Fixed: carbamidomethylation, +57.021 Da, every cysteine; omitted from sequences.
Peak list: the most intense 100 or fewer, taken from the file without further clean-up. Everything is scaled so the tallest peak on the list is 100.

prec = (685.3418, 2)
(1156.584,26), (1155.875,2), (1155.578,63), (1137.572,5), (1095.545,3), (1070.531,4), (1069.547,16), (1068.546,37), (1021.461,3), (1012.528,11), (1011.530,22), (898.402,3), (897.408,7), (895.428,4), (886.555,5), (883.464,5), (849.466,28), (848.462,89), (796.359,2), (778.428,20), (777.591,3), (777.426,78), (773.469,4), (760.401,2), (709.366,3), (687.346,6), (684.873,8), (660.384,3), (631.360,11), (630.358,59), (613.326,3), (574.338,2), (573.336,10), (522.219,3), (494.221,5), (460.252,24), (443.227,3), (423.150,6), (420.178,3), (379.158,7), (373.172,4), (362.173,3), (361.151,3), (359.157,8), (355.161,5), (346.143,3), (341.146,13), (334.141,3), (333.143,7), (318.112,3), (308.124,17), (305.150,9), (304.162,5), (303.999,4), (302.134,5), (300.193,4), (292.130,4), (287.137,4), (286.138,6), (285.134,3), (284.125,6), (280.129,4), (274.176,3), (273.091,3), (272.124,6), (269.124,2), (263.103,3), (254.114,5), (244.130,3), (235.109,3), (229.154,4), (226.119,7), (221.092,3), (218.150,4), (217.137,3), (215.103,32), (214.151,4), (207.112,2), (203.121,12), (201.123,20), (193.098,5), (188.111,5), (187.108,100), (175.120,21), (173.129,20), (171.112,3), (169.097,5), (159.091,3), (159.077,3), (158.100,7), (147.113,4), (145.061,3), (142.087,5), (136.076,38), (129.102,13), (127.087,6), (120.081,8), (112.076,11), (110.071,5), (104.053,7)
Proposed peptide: DVSGYAFGLGVER (0.99)
Bond coverage: 10 of 12; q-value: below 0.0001; Source protein: Phenylalanine--tRNA ligase alpha subunit (pheS, A0AAI8MMT2); Position in protein: 296-308; Species: Helicobacter cinaedi; Observed mass: 1368.669 Da
Annotated peaks: 120.081 immonium F, 136.076 immonium Y, 145.061 int SG, 171.112 int GL, 175.120 y1+, 187.108 a2+, 188.111 a2+ isotope, 193.098 int GY-CO, 207.112 int YA-CO, 215.103 b2+, 221.092 int GY, 226.119 int VSG-H2O, 235.109 int YA, 244.130 int VSG, 284.125 b3-H2O+, 286.138 int GVE, 287.137 y2-NH3+, 292.130 int GYA, 302.134 b3+, 304.162 y2+, 308.124 int SGY, 341.146 b4-H2O+, 359.157 b4+, 443.227 y4-NH3+, 460.252 y4+, 494.221 a5+, 522.219 b5+, 573.336 y5+, 574.338 y5+ isotope, 613.326 y6-NH3+, 630.358 y6+, 631.360 y6+ isotope, 760.401 y7-NH3+, 777.426 y7+, 778.428 y7+ isotope, 848.462 y8+, 849.466 y8+ isotope, 1011.530 y9+, 1012.528 y9+ isotope, 1068.546 y10+, 1069.547 y10+ isotope, 1137.572 y11-H2O+, 1155.578 y11+, 1156.584 y11+ isotope

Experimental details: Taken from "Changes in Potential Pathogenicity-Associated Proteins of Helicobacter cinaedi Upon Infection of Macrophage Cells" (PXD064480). Sampled organism(s): Helicobacter cinaedi CCUG 18818 = ATCC BAA-847. The sample: strain: ATCC BAA-847. The digestion used trypsin. Run on Q Exactive HF.